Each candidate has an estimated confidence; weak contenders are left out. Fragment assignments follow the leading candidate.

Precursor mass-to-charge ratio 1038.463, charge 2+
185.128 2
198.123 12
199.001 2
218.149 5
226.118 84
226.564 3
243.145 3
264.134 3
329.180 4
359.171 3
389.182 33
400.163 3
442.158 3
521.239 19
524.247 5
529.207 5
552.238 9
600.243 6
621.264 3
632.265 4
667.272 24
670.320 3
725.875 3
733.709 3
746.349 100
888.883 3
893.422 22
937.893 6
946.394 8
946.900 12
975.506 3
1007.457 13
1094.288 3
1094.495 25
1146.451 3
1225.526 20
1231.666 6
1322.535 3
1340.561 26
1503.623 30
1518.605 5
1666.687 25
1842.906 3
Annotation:
185.13,b2+
198.12,int PQ-CO
218.15,y2+
226.12,int PQ
359.17,int NFP
389.18,int PQY
442.16,int YYD
521.24,y4+
529.21,int PQC(+57.02)E(+14.02)
600.24,int PQC(+57.02)E(+14.02)A
632.27,y5-NH3+
667.27,int PQYYD
746.35,y6+
888.88,y14-H2O++
893.42,y7+
937.89,y15-NH3++
946.39,y15++
946.90,y15++ isotope
1007.46,y8+
1094.50,y9+
1225.53,y10+
1322.54,y11-H2O+
1340.56,y11+
1503.62,y12+
1666.69,y13+
First choice: IAPQYYDMSNFPQC(+57.02)E(+14.02)AK - 0.90
Modified residues: carbamidomethylation on C14 and methylation on E15
Chemical formula: C92H134N22O29S2
Theoretical neutral mass: 2074.9128 Da
Explained intensity: 88%
Bonds covered: 11 of 16
Organism: Mus musculus
Neutral mass: 2074.911 Da
Stretches of unproven order: I1-A2, P3-Q4, P12-Q13, C14-E15, A16-K17

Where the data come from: Sample organism: Mus musculus. Anti-Anks3 immunoprecipitation with Protein G magnetic beads; SDS-PAGE, 75 kDa band excised, in-gel reduction, alkylation and trypsin digestion; nanoACQUITY C18 nanoLC, Orbitrap HCD MS/MS, label-free quantitation, triplicate injections. The sample: strain: Pkd1 flox/flox; Pax8rtTA; TetOCre; material: primary kidney cell culture; extract: anti-Anks3 immunoprecipitate, 75 kDa gel band. Protease: trypsin. The instrument used was Q Exactive Plus.